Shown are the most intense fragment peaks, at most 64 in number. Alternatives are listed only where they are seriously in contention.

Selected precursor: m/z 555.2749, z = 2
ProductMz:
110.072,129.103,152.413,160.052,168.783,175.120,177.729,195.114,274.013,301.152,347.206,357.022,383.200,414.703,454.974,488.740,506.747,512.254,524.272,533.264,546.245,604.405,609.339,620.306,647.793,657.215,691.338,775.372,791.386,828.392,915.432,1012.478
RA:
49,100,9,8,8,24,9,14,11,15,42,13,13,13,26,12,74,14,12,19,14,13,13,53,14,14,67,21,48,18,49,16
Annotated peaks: {"y1 +R": 175.120, "y3 +AT": 347.206, "y5 +AD": 533.264, "y6 +S": 620.306, "y7 +A": 691.338, "y8 +H": 828.392, "y8(2+)": 414.703, "y9 +S": 915.432, "y10 +P": 1012.478, "y10(2+)": 506.747, "b2 +PP": 195.114, "immonium H": 110.072}
Proposed peptide: PPSHASADATR - high, 99%
PTMs: none | Calculated mass: 1108.5261 Da | Matched intensity: 53% | Bonds covered: 8 of 10 | Protein's organism: Homo sapiens | Measured neutral mass: 1108.535 Da | Order not shown by the fragments: A7-D8, A9-T10

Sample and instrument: organism=Homo sapiens. The data were collected using HCD fragmentation.